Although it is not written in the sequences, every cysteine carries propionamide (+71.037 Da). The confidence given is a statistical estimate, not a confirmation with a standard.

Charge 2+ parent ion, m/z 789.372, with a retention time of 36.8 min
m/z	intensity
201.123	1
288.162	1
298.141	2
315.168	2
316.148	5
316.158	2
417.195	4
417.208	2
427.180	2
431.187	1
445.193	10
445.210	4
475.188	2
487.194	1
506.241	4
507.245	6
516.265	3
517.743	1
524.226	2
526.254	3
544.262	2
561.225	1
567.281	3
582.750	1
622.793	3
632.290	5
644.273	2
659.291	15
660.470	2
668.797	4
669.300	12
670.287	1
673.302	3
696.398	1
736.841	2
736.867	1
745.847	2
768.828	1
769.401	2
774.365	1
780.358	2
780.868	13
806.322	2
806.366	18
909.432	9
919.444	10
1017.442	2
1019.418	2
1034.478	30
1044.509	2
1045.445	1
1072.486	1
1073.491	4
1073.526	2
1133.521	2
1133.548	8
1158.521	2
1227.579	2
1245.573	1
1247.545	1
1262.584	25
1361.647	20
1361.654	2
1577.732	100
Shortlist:
1) SEVEVDIHYCQGK: 99%
Formula: C67H104N18O24S
Share of listed intensity explained: 77%
Bond coverage: 9 of 12
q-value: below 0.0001
Source protein: von Willebrand factor (VWF, P04275)
Position in protein: 2741-2753
Protein's organism: Homo sapiens
Precursor neutral mass: 1576.729 Da
Assignments:
298.141 → b3-H2O+
315.168 → y3-NH3+
316.148 → b3+
417.195 → a4+
427.180 → b4-H2O+
445.193 → b4+
506.241 → y4+
516.265 → a5+
517.743 → y8++
526.254 → b5-H2O+
544.262 → b5+
567.281 → y9++
622.793 → y10-H2O++
659.291 → b6+
669.300 → y5+
736.841 → y12-H2O++
745.847 → y12++
780.358 → p-H2O++
780.868 → p-NH3++
806.366 → y6+
909.432 → b8+
919.444 → y7+
1017.442 → y8-NH3+
1034.478 → y8+
1072.486 → b9+
1133.548 → y9+
1245.573 → y10-NH3+
1262.584 → y10+
1361.654 → y11+
1577.732 → p+

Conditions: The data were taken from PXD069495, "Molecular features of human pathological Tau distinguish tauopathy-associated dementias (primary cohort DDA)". Species of origin: Homo sapiens. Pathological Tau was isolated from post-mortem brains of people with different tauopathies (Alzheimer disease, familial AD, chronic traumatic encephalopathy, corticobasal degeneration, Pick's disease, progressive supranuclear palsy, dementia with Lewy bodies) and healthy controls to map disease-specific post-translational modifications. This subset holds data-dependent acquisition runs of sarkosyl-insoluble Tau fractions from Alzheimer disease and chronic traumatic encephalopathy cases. Sample details: material: cerebral cortex; clinical group: chronic traumatic encephalopathy; extract: sarkosyl-insoluble fraction. Enzymatic digestion was performed using trypsin. Acquired on timsTOF Pro.